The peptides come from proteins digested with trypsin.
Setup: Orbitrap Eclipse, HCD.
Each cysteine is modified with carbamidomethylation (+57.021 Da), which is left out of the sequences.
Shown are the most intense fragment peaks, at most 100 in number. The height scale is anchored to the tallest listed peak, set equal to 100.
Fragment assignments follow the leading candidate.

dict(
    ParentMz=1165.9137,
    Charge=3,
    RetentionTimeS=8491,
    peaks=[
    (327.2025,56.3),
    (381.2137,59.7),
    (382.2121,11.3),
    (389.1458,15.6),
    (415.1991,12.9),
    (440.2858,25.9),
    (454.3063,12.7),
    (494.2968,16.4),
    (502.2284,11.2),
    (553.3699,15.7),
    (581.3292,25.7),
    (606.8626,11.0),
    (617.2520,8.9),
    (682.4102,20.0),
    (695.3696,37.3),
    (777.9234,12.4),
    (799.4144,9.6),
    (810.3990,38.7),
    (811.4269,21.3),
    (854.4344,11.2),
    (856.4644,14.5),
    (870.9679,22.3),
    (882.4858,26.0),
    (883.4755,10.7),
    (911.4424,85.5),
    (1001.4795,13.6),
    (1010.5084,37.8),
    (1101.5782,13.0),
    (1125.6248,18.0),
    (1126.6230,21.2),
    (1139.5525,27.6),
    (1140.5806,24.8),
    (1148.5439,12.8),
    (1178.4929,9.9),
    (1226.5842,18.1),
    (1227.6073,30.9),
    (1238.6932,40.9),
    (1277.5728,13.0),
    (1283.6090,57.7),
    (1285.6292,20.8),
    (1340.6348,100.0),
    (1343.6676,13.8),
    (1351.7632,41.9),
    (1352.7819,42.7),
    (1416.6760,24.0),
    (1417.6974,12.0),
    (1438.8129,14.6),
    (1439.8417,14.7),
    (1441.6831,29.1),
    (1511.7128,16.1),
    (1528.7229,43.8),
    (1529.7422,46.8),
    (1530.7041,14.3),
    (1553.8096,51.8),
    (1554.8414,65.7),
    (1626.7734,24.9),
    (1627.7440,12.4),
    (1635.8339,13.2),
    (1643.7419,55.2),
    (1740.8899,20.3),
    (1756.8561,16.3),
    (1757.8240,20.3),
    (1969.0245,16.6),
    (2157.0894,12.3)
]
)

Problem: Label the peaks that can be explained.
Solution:
327.2025,b3
381.2137,y3
389.1458,internal SDW
415.1991,internal DWL
440.2858,b4
494.2968,y4
502.2284,internal LSDW
553.3699,b5
581.3292,y5
682.4102,b6
695.3696,y6
810.3990,y7
882.4858,b8
911.4424,y8
1010.5084,y9
1125.6248,b10
1126.6230,b10 M+1
1139.5525,y10
1226.5842,y11
1238.6932,b11
1283.6090,y12
1340.6348,y13
1343.6676,b25²⁺
1351.7632,b12
1438.8129,b13
1441.6831,y14
1511.7128,y15-NH3
1528.7229,y15
1643.7419,y16

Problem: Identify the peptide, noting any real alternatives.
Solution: VQVLLEEAKDLLSDWLDSTGGSEVTDNSIFSK, very high, 99%

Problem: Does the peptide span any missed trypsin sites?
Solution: Yes, 1: after K9.

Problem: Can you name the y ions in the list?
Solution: y3, y4, y5, y6, y7, y8, y9, y10, y11, y12, y13, y14, y15 and y16.

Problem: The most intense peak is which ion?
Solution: The peak at m/z 1340.6348 belongs to y13, i.e. the last 13 residues (GGSEVTDNSIFSK), charge 1+.

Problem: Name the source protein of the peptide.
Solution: Cysteine--tRNA ligase, cytoplasmic (Cars1, A0A8C2MNF9), residues 266 to 297 (shared; other genes: 1).